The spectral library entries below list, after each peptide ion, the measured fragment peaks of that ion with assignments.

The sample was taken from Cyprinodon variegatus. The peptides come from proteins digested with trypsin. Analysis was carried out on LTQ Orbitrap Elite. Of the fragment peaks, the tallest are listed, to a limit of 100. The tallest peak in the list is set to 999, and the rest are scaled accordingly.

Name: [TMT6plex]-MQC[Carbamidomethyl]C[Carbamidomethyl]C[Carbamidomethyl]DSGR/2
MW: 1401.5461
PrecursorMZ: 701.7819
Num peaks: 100
111.59 19
112.09 58 R-NH3 immonium
116.02 24
132.78 21
133.04 63 C(cam) immonium
138.93 20
140.81 20
140.91 20
148.26 24
148.60 21
150.48 24
152.07 19
154.29 21
157.99 23
158.09 96 y1-NH3
162.45 28
162.75 19
165.10 18
175.12 139 y1
178.06 51
182.94 21
186.15 49
212.33 20
215.11 43 y2-NH3
223.77 20
230.06 28
230.17 314 cleaved tag
232.14 45 y2
251.25 233
251.55 26
253.24 235
254.65 21
255.25 393
255.26 301
257.26 219
257.27 150
261.27 188
272.07 20
276.06 46
279.61 35
281.37 21
289.10 32
299.08 21
302.15 42 y3-NH3
306.22 23
310.40 23
319.17 305 y3
325.67 22
333.22 112 a1
336.04 26
345.09 28
361.21 130 b1
369.46 24
370.09 26
372.05 22
378.24 41
401.51 23
429.09 201
429.27 27
436.09 48
444.28 26
444.57 100
444.60 61
445.77 999
445.94 44
473.33 27
484.53 26
489.27 122 b2
558.29 30
566.85 25
588.88 37
596.13 30
596.74 30
621.30 70 a3
641.81 32
689.54 32
693.27 31 precursor-NH3^2+
723.74 32
747.35 31
770.58 33
781.33 65
781.43 33
908.64 32
924.61 37
1002.68 35
1025.33 37 y8-NH3
1025.96 39
1042.35 63 y8
1042.61 35
1084.39 72 b6
1093.91 41
1172.07 42
1173.38 44
1245.42 128
1247.43 182
1270.69 44
1283.18 41
1288.92 43
1296.34 47
1343.95 42
Estimated confidence: 0.98